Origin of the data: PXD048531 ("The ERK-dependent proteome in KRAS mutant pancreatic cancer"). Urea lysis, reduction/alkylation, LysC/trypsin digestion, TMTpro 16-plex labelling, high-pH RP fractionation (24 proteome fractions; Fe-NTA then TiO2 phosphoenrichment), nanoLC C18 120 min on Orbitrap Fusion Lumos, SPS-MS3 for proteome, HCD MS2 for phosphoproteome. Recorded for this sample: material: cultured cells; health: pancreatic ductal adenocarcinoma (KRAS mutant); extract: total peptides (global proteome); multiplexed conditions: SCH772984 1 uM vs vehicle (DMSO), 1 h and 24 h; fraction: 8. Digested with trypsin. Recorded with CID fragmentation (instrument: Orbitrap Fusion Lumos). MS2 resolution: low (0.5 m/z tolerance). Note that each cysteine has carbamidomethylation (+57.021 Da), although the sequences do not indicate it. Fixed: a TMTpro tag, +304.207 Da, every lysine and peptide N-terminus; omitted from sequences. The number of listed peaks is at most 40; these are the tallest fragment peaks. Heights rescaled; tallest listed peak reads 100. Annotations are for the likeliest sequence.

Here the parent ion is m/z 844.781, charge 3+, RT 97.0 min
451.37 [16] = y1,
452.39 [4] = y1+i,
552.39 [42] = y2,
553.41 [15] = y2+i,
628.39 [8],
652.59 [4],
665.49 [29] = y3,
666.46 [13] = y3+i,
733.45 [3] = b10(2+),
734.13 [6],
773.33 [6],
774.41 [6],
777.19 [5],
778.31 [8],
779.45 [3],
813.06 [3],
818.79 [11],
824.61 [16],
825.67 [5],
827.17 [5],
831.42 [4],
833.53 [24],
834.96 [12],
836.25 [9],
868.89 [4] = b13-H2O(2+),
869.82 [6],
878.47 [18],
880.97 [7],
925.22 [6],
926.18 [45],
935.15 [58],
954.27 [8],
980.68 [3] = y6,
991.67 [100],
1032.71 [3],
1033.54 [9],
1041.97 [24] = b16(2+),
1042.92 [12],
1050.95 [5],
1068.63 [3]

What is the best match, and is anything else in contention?
AHIFPMADDYSDSLITK [0.99]

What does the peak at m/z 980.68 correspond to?
At m/z 980.68: y6, corresponding to the last 6 residues (DSLITK), charge 1+.

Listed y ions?
y1, y2, y3 and y6.

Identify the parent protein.
5-aminolevulinate synthase, non-specific, mitochondrial (ALAS1, P13196), residues 226 to 242.

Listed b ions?
b10 and b16.